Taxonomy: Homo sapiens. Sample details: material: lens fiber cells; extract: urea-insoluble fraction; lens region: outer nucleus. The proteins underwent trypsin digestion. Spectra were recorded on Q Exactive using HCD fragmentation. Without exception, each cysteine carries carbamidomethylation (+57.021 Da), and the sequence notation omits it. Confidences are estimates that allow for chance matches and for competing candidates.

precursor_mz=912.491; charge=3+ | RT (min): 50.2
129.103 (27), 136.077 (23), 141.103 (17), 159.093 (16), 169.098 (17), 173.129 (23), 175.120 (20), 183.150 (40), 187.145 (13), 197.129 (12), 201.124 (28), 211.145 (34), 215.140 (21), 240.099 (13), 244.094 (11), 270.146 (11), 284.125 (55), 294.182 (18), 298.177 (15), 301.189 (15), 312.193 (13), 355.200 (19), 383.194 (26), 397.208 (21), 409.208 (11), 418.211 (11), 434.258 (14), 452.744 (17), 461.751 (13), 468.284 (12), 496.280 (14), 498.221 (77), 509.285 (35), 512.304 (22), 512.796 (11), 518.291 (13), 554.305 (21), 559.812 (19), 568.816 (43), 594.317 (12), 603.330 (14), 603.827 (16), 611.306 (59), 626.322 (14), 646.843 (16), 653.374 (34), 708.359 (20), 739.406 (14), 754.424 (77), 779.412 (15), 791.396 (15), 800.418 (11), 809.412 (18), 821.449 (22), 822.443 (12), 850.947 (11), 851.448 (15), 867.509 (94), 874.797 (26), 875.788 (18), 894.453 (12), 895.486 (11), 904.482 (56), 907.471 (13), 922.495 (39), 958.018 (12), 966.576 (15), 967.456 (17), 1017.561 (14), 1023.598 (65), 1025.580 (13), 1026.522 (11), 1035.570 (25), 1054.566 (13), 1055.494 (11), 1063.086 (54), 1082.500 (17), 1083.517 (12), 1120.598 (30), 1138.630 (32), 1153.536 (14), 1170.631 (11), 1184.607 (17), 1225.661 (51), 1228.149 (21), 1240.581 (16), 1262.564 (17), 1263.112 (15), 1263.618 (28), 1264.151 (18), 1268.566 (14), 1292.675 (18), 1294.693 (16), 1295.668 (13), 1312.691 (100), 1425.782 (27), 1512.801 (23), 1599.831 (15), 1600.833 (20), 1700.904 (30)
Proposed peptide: IPADVDPLTITSSLSSDGVLTVN[Ammonia-loss]GPRK
Estimated confidence: tentative, 60%
Other candidates: PIADVDPLTITSSLSSDGVLTVN[Ammonia-loss]GPRK [doubtful, 10%]; other [doubtful, 30%]
The peaks leave doubt about the order of one residue pair.
Observed mass: 2734.451 Da
Annotation for the leading candidate: 129.103 is y1-H2O; 141.103 is PA-CO internal; 169.098 is PA internal; 173.129 is SL-CO internal; 183.150 is a2; 187.145 is LT-CO internal; 197.129 is LT-H2O internal; 201.124 is SL internal; 211.145 is b2; 215.140 is LT internal; 284.125 is PAD internal; 294.182 is PLT-H2O internal; 312.193 is PLT internal; 383.194 is PADV internal; 397.208 is b4; 434.258 is y8++; 468.284 is a5; 496.280 is b5; 498.221 is PADVD internal; 512.304 is y10++; 554.305 is y5; 611.306 is b6; 653.374 is y6; 708.359 is b7; 754.424 is y7; 800.418 is y16++; 821.449 is b8; 850.947 is y17++; 851.448 is y17++ M+1; 867.509 is y8; 874.797 is y26+++; 904.482 is b9-H2O; 922.495 is b9; 958.018 is y19++; 966.576 is y9; 1017.561 is b10-H2O; 1023.598 is y10; 1035.570 is b10; 1054.566 is y21-NH3++; 1063.086 is y21++; 1120.598 is y22++; 1138.630 is y11; 1225.661 is y12; 1292.675 is b13-H2O; 1294.693 is y13-H2O; 1295.668 is y13-NH3; 1312.691 is y13; 1425.782 is y14; 1512.801 is y15; 1599.831 is y16; 1600.833 is y16 M+1; 1700.904 is y17